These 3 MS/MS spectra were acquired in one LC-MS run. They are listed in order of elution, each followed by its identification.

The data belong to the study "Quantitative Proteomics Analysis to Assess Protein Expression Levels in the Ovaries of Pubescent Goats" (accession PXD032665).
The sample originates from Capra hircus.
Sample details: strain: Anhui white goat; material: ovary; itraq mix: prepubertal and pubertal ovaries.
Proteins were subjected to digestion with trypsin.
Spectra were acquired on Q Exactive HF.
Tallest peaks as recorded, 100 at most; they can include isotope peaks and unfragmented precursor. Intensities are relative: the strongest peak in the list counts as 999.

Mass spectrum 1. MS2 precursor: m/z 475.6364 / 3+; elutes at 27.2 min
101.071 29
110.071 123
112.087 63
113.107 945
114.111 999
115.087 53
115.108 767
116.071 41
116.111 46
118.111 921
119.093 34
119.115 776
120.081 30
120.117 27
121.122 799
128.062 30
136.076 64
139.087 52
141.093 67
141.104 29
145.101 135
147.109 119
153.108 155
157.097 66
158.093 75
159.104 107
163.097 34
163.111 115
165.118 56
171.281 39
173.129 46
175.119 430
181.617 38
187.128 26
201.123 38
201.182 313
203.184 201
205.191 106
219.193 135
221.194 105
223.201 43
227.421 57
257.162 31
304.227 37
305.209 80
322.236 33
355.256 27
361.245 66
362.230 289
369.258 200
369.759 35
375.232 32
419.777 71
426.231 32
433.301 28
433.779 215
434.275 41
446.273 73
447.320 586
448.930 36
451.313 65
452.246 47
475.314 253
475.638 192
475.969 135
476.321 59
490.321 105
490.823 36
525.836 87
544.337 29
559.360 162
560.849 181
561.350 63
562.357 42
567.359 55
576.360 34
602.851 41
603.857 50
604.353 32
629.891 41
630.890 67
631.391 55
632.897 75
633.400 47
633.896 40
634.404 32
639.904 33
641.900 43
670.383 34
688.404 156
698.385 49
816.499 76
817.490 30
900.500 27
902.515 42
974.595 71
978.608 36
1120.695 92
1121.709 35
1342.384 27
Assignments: 112.087 Imm-R-NH3; 113.107 reporter ion; 114.111 reporter ion; 115.108 reporter ion; 116.111 reporter ion; 118.111 reporter ion; 119.115 reporter ion; 120.117 reporter ion; 121.122 reporter ion; 158.093 y1-NH3; 175.119 y1; 257.162 y2-NH3; 305.209 whole tag; 369.258 b1 2+; 369.759 b1 2+ isotope; 375.232 y3; 433.779 b2 2+; 446.273 y4; 475.638 precursor 3+; 475.969 precursor 3+ isotope; 490.321 b3 2+; 490.823 b3 2+ isotope; 525.836 b4 2+; 559.360 y5; 567.359 b5-H2O 2+; 576.360 b5 2+; 670.383 y6-H2O; 688.404 y6
Possible peptides: {"[+304.2054]-K[+304.2054]ELATVR": "99%"}

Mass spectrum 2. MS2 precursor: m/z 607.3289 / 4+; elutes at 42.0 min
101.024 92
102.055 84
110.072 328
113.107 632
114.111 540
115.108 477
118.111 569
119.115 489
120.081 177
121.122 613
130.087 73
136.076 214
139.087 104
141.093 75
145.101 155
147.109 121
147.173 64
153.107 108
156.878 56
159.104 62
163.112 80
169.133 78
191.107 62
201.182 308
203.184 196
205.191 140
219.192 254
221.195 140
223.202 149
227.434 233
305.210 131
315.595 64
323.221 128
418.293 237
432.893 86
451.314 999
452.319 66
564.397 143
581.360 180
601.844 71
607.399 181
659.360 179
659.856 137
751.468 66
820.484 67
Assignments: 110.072 Imm-H; 113.107 reporter ion; 114.111 reporter ion; 115.108 reporter ion; 118.111 reporter ion; 119.115 reporter ion; 121.122 reporter ion; 136.076 Imm-Y; 305.210 whole tag; 418.293 b1; 451.314 y1; 452.319 y1 isotope; 564.397 y2; 581.360 b2; 601.844 b8 2+; 659.360 b9 2+; 659.856 b9 2+ isotope; 751.468 b4; 820.484 b5-H2O
Possible peptides: {"[+304.2054]-IYVASVHQDLSDDDIK[+304.2054]": "90%"}

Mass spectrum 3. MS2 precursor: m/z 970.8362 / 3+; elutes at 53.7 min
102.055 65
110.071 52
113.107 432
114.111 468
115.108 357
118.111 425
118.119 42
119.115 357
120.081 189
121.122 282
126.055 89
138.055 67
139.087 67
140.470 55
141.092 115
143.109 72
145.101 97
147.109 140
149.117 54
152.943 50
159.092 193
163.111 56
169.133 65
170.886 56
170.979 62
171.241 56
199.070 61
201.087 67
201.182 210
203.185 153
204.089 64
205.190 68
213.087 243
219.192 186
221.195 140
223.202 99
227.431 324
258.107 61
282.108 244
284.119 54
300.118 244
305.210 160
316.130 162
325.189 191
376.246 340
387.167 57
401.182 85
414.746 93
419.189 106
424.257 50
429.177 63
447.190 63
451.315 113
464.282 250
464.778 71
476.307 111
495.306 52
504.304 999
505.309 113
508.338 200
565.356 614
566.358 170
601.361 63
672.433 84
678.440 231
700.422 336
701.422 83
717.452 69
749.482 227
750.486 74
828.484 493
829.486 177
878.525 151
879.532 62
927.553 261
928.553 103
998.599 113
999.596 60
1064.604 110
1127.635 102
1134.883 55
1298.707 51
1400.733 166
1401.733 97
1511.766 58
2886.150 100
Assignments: 102.055 Imm-E; 113.107 reporter ion; 114.111 reporter ion; 115.108 reporter ion; 118.111 reporter ion; 118.119 reporter ion; 119.115 reporter ion; 121.122 reporter ion; 159.092 Imm-W; 201.087 int. AE; 213.087 int. PD; 258.107 int. AEG; 282.108 int. PDS-H2O; 300.118 int. PDS; 305.210 whole tag; 316.130 int. WE; 325.189 int. QPV; 376.246 b1; 387.167 int. WEA; 424.257 int. PVQV; 451.315 y1; 476.307 a2; 504.304 b2; 505.309 b2 isotope; 508.338 y2; 565.356 y3; 566.358 y3 isotope; 601.361 b3; 672.433 a4; 678.440 y4; 700.422 b4; 701.422 b4 isotope; 749.482 y5; 750.486 y5 isotope; 828.484 b5; 829.486 b5 isotope; 878.525 y6; 879.532 y6 isotope; 927.553 b6; 928.553 b6 isotope; 998.599 b7; 999.596 b7 isotope; 1064.604 y7; 1127.635 b8; 1298.707 y9; 1400.733 b11; 1401.733 b11 isotope
Possible peptides: {"[+304.2054]-AQPVQVAEGSEPDSFWEALGGK[+304.2054]": "99%"}